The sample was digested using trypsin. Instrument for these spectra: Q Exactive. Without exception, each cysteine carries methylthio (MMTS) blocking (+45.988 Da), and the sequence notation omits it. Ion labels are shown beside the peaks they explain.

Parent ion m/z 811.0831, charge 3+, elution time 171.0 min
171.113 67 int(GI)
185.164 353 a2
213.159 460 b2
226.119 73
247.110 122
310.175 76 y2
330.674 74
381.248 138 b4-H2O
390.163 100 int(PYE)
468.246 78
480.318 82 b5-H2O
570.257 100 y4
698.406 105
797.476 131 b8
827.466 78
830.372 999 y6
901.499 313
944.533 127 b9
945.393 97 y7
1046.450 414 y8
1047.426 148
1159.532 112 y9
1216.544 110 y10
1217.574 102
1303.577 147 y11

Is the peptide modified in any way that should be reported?
None.

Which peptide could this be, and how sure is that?
VLVSVVEAFIASGITDPYEMYK
Reliability: 99%
Also possible: n/a

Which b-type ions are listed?
b2, b8 and b9.

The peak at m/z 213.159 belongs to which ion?
Ion b2 is the peak at m/z 213.159: the first 2 residues (VL), charge 1+.

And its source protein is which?
Fatty acid synthase subunit alpha (FAS2, P19097), residues 1215 to 1236.

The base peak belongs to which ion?
m/z 830.372 is y6: the last 6 residues (PYEMYK), charge 1+.